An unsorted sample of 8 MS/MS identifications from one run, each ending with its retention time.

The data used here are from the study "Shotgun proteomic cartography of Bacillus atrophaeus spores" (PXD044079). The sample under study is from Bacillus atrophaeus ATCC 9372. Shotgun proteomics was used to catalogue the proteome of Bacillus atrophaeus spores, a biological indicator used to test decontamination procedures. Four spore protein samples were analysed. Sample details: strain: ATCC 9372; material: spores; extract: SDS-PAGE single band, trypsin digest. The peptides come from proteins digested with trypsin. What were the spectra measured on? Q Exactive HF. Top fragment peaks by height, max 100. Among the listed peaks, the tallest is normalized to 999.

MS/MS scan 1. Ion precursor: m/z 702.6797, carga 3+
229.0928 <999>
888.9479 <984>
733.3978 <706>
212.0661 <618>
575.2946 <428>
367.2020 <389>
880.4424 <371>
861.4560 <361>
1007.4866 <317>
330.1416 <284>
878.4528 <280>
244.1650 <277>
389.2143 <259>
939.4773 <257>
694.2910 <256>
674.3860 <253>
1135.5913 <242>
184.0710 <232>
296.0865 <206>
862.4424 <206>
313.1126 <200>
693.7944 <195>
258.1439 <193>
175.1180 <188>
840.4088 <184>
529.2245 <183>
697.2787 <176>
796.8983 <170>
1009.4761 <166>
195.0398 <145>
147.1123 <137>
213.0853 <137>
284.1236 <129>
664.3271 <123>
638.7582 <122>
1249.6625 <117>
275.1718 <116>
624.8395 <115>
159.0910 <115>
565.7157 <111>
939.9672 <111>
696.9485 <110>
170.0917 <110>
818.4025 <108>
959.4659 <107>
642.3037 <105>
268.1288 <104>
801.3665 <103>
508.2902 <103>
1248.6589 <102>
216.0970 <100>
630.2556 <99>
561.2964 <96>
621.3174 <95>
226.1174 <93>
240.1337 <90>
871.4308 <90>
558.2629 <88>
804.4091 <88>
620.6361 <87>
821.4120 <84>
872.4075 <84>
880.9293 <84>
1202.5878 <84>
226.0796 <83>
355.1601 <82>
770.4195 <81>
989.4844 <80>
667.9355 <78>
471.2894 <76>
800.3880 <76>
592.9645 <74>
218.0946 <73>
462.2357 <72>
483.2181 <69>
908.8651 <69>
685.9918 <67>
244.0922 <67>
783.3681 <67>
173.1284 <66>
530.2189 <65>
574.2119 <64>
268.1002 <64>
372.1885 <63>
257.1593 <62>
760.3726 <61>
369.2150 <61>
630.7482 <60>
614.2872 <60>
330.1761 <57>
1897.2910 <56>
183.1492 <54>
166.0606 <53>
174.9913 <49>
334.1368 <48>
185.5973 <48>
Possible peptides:
- NNTPSTNEIKEGFVWNQK 99%
Identified fragments: 147.11 [y1], 159.09 [immonium W], 212.07 [b2-NH3], 216.10 [int. NT], 226.08 [int. NE-H2O], 229.09 [b2], 244.09 [int. NE], 257.16 [y2-H2O], 258.14 [y2-NH3], 275.17 [y2], 313.11 [b3-NH3], 330.14 [b3], 334.14 [int. EGF], 372.19 [y3-NH3], 389.21 [y3], 462.24 [int. KEGF], 529.22 [int. PSTNE], 558.26 [y4-NH3], 575.29 [y4], 592.96 [y15³⁺], 624.84 [y10²⁺], 642.30 [int. PSTNEI], 796.90 [y13²⁺], 804.41 [y6-NH3], 840.41 [y14²⁺], 878.45 [y7], 880.44 [y15-NH3²⁺], 888.95 [y15²⁺], 939.48 [y16²⁺], 989.48 [y8-H2O], 1007.49 [y8], 1135.59 [y9], 1248.66 [y10], 1249.66 [y10 iso1]
RT: 74.0 min

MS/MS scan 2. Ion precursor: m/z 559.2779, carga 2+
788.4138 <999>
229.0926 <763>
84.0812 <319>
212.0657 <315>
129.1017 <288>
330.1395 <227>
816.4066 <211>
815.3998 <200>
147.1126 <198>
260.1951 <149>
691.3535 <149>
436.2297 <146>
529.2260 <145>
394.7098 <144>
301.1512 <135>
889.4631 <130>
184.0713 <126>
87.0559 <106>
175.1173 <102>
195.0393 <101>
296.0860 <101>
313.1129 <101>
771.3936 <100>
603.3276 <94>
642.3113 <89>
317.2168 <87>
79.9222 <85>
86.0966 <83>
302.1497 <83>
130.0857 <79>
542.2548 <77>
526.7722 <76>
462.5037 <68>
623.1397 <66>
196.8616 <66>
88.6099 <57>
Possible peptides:
- NNTPSTNEIK 99%
Identified fragments: 84.08 [immonium K-NH3], 86.10 [immonium L/I], 87.06 [a1], 129.10 [y1-H2O], 130.09 [y1-NH3], 147.11 [y1], 212.07 [b2-NH3], 229.09 [b2], 260.20 [y2], 313.11 [b3-NH3], 330.14 [b3], 394.71 [y7²⁺], 436.23 [y8-H2O²⁺], 529.23 [int. PSTNE], 642.31 [int. PSTNEI], 691.35 [y6], 771.39 [y7-NH3], 788.41 [y7], 889.46 [y8]
RT: 26.0 min

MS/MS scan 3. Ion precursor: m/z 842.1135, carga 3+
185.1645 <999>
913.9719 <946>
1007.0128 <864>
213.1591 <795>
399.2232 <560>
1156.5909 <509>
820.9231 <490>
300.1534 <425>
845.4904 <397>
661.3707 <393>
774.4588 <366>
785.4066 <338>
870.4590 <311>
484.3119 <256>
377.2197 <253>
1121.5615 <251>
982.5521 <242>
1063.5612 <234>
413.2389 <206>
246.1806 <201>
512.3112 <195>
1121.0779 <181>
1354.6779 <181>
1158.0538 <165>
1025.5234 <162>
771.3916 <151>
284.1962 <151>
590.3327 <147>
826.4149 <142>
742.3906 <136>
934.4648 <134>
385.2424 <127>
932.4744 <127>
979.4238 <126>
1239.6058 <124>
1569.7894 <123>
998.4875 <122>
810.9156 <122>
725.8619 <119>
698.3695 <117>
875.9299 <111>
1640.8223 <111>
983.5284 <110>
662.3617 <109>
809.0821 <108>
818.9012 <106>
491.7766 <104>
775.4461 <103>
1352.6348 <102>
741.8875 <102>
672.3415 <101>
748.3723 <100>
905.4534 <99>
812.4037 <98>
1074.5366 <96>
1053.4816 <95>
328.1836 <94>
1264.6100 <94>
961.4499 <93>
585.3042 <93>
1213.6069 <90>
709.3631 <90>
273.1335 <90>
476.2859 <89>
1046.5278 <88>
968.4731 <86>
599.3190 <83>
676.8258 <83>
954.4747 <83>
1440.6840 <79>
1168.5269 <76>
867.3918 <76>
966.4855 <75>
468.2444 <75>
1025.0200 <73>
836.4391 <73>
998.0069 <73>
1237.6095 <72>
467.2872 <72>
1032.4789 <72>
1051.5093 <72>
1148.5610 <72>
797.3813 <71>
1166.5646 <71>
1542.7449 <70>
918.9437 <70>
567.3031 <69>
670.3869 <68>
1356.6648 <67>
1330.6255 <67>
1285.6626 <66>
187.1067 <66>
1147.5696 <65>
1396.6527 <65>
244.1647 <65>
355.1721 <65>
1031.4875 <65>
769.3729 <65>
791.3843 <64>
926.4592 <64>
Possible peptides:
- VLADLWSVASKDEQHAIANVMVK 99%
Identified fragments: 185.16 [a2], 187.11 [int. SV], 213.16 [b2], 246.18 [y2], 284.20 [b3], 300.15 [int. LAD], 377.22 [y3], 399.22 [b4], 413.24 [int. LADL], 476.29 [y4], 484.31 [a5], 491.78 [y9²⁺], 512.31 [b5], 590.33 [y5], 661.37 [y6], 741.89 [y13²⁺], 742.39 [y13²⁺ iso1], 771.39 [y21³⁺], 774.46 [y7], 785.41 [b7], 809.08 [y22³⁺], 812.40 [y15-NH3²⁺], 820.92 [y15²⁺], 836.44 [prec-NH3³⁺], 845.49 [y8], 870.46 [y16²⁺], 875.93 [b16²⁺], 905.45 [y17-NH3²⁺], 913.97 [y17²⁺], 932.47 [b17²⁺], 982.55 [y9], 998.01 [y18-H2O²⁺], 998.49 [y18-NH3²⁺], 1007.01 [y18²⁺], 1025.02 [b19²⁺], 1025.52 [b19²⁺ iso1], 1063.56 [y19²⁺], 1074.54 [b20²⁺], 1121.08 [y20²⁺], 1147.57 [y21-H2O²⁺], 1156.59 [y21²⁺], 1285.66 [b12], 1354.68 [y12], 1569.79 [y14], 1640.82 [y15]
RT: 109.2 min

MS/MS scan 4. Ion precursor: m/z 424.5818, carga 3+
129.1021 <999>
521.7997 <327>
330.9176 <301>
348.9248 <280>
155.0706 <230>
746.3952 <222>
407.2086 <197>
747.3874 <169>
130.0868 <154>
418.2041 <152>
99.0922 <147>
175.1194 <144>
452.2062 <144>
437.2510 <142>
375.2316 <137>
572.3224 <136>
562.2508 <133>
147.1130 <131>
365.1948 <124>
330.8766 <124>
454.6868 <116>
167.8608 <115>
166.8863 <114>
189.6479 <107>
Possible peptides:
- KTPAKEEIISR 99%
Identified fragments: 175.12 [y1], 365.19 [y6-NH3²⁺], 375.23 [y3], 521.80 [y9²⁺], 572.32 [y10²⁺], 746.40 [y6]
RT: 19.9 min

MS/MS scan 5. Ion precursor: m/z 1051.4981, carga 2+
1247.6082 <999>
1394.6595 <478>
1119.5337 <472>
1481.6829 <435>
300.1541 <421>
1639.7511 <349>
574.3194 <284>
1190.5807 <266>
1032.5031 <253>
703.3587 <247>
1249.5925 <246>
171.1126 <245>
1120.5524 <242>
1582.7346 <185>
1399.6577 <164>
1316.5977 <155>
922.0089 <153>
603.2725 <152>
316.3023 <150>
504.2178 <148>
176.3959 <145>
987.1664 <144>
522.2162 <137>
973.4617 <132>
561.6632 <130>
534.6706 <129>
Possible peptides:
- VAEYGTSFGASTEVENELAK 99%
Identified fragments: 171.11 [b2], 300.15 [b3], 574.32 [y5], 603.27 [b6-H2O], 703.36 [y6], 1032.50 [y9], 1119.53 [y10], 1190.58 [y11], 1247.61 [y12], 1394.66 [y13], 1399.66 [b14], 1481.68 [y14], 1582.73 [y15], 1639.75 [y16]
RT: 93.2 min

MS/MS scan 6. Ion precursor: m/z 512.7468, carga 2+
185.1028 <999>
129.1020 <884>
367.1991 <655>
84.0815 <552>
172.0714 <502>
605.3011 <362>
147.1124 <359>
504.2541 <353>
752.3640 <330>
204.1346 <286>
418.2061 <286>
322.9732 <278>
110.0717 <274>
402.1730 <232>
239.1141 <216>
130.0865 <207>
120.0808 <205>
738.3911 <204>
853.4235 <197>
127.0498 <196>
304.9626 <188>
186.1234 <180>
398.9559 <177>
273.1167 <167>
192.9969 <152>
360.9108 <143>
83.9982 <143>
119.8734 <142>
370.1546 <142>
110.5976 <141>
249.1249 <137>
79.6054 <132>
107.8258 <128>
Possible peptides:
- GNTFTHYGK 99%
Identified fragments: 84.08 [immonium K-NH3], 110.07 [immonium H], 120.08 [immonium F], 129.10 [y1-H2O], 130.09 [y1-NH3], 147.11 [y1], 172.07 [b2], 186.12 [y2-H2O], 204.13 [y2], 239.11 [int. TH], 249.12 [int. TF], 273.12 [b3], 367.20 [y3], 402.17 [b4-H2O], 418.21 [y7-H2O²⁺], 504.25 [y4], 605.30 [y5], 752.36 [y6], 853.42 [y7]
RT: 22.9 min

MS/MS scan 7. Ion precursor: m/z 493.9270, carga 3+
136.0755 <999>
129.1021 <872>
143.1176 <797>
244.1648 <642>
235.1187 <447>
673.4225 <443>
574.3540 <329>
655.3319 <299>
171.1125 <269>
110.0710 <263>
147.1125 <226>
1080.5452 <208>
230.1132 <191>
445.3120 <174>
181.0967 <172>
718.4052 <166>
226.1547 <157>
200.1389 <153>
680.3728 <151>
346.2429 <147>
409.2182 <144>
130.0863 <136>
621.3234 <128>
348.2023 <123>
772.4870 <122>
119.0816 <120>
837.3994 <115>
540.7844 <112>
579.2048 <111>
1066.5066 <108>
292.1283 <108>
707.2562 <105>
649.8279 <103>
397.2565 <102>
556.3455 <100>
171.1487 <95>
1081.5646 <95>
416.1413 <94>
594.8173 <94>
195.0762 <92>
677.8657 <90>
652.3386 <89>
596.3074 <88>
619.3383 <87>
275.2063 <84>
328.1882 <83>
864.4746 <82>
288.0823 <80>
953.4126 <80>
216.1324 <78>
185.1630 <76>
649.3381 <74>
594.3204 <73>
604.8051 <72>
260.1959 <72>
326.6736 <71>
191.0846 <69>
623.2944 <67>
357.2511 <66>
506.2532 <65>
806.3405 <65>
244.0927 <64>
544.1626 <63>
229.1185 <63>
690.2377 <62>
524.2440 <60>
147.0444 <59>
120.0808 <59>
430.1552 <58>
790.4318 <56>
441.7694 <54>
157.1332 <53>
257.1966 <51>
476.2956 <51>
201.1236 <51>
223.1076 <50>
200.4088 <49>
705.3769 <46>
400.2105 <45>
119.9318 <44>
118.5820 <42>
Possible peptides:
- AVTQSESKYEIPK 95%
Identified fragments: 129.10 [y1-H2O], 130.09 [y1-NH3], 136.08 [immonium Y], 143.12 [a2], 147.11 [y1], 171.11 [b2], 226.15 [y2-H2O], 244.16 [y2], 357.25 [y3], 540.78 [y9²⁺], 596.31 [y10-NH3²⁺], 604.81 [y10²⁺], 655.33 [y11²⁺], 864.47 [y7], 1080.55 [y9]
Probably co-isolated: YQDGDQVVEVAKK/3 at m/z 493.59, with 275.21 [y2], 292.13 [b2], 346.24 [y3], 445.31 [y4], 574.35 [y5], 579.20 [b5], 673.42 [y6], 707.26 [b6], 772.49 [y7]
RT: 39.3 min

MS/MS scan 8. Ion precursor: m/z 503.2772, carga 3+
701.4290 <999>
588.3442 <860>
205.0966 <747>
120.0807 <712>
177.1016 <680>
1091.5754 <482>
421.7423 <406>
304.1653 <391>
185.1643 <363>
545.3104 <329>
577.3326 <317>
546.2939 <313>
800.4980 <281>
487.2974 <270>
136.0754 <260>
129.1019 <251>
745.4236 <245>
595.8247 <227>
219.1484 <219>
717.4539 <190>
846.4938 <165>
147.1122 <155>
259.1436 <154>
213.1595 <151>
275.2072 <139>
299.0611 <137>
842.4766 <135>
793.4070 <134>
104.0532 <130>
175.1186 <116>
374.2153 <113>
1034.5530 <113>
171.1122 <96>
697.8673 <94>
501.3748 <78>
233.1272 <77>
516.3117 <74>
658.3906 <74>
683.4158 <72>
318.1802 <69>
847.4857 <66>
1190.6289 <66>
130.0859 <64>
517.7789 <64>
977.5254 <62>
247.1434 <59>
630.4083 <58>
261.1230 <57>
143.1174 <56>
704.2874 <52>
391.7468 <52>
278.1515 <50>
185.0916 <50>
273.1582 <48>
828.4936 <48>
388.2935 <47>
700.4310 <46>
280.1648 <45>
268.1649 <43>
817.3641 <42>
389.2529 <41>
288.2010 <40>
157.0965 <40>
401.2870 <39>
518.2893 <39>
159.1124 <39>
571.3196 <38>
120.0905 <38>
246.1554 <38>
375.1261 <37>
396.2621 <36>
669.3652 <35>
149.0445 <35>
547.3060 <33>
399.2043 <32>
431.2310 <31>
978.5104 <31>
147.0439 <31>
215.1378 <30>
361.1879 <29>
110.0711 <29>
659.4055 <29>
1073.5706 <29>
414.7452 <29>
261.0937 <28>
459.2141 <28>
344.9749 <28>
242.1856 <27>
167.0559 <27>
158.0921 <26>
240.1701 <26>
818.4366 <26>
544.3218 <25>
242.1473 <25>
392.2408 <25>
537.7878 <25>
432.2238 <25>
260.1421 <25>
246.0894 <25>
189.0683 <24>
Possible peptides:
- IGFVGGMESELIKK 99%
Identified fragments: 104.05 [immonium M], 120.08 [immonium F], 129.10 [y1-H2O], 130.09 [y1-NH3], 143.12 [a2], 147.11 [y1], 171.11 [b2], 246.09 [int. GGM], 275.21 [y2], 318.18 [b3], 361.19 [int. GFVG], 388.29 [y3], 414.75 [y7-H2O²⁺], 501.37 [y4], 517.78 [y9²⁺], 546.29 [y10²⁺], 595.82 [y11²⁺], 630.41 [y5], 669.37 [y12²⁺], 697.87 [y13²⁺], 700.43 [y6-NH3], 717.45 [y6], 828.49 [y7-H2O], 846.49 [y7], 977.53 [y8], 1034.55 [y9], 1073.57 [y10-H2O], 1091.58 [y10], 1190.63 [y11]
Probably co-isolated: GFVLTLQAR/2 at m/z 502.80, with 175.12 [y1], 205.10 [b2], 246.16 [y2], 304.17 [b3], 374.22 [y3], 487.30 [y4], 588.34 [y5], 701.43 [y6], 800.50 [y7]
RT: 87.5 min